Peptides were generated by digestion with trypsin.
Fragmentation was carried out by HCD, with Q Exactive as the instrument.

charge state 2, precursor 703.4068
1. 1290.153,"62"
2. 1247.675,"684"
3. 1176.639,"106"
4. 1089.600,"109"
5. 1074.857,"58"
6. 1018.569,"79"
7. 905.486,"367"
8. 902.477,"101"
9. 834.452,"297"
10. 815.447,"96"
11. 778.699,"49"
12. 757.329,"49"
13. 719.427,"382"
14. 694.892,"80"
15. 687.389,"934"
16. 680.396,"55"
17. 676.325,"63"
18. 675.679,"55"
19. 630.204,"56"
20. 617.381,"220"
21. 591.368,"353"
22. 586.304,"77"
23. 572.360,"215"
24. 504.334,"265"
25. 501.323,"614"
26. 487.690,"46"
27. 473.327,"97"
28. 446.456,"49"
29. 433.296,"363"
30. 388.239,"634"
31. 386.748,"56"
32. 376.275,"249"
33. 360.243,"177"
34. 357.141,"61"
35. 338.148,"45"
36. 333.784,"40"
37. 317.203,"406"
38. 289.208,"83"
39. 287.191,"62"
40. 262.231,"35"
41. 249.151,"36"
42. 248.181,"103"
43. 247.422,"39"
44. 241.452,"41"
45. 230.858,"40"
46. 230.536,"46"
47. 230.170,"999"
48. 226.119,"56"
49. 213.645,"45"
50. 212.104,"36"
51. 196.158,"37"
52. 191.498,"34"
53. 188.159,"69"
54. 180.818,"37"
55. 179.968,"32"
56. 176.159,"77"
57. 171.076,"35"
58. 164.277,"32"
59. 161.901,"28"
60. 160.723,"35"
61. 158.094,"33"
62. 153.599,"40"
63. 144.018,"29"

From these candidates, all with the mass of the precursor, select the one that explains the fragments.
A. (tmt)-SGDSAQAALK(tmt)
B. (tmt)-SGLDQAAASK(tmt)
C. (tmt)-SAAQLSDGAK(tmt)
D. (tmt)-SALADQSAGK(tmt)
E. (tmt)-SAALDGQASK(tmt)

The peptide is (tmt)-SALADQSAGK(tmt) (D). Compare the matched b and y ions: 3 for A, 3 for B, 7 for C, 16 for D and 9 for E.

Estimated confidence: very high
Ion assignments: 376.275 -> y1+, 433.296 -> y2+, 504.334 -> y3+, 591.368 -> y4+, 719.427 -> y5+, 834.452 -> y6+, 905.486 -> y7+, 1018.569 -> y8+, 1089.600 -> y9+, 317.203 -> b1+, 388.239 -> b2+, 501.323 -> b3+, 572.360 -> b4+, 687.389 -> b5+, 815.447 -> b6+, 902.477 -> b7+, 289.208 -> a1+, 360.243 -> a2+, 473.327 -> a3+, 694.892 -> precursor-NH3++, 230.170 -> intact tag